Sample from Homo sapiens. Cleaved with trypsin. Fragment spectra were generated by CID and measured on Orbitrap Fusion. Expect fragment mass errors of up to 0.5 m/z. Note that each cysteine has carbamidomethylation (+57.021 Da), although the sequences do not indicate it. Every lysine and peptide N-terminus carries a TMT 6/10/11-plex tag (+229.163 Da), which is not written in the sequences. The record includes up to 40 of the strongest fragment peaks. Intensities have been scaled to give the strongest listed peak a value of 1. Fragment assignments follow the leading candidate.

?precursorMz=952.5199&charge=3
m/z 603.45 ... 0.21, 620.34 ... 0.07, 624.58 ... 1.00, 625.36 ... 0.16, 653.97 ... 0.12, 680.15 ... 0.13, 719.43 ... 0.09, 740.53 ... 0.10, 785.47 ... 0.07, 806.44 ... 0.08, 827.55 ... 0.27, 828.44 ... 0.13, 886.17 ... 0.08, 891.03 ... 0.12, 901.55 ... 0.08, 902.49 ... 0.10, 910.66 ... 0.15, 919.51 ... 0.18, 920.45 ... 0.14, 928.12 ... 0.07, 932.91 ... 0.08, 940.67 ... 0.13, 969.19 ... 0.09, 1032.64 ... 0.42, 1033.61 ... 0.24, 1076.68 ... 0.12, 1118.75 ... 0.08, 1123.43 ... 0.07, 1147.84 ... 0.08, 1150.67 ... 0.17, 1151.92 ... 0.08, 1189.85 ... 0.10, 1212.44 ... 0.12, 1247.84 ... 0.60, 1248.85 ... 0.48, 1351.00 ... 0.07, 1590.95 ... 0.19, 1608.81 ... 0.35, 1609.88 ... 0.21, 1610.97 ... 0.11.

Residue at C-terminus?
Lysine, symbol K.

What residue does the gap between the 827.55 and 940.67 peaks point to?
The gap equals 113.12 and corresponds to leucine or isoleucine (L/I), which has a residue mass of 113.08.

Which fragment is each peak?
y4+ = 603.45, y5+ = 740.53, y6+ = 827.55, y7+ = 940.67, y9+ = 1150.67, y10+ = 1247.84, y10++ = 624.58, y16++ = 969.19, b3+ = 620.34, b4+ = 719.43, b5+ = 806.44, b6+ = 919.51, b7+ = 1032.64, b9++ = 653.97, b12+ = 1608.81, b20++ = 1212.44, b6-H2O+ = 901.55, y6+ isotope = 828.44, b7+ isotope = 1033.61, y10+ isotope = 1248.85, b12+ isotope = 1609.88

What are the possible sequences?
NEFVSLINCSSQPPLISHGIGK
P(correct): 0.99

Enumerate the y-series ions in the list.
y4, y5, y6, y7, y9, y10 and y16.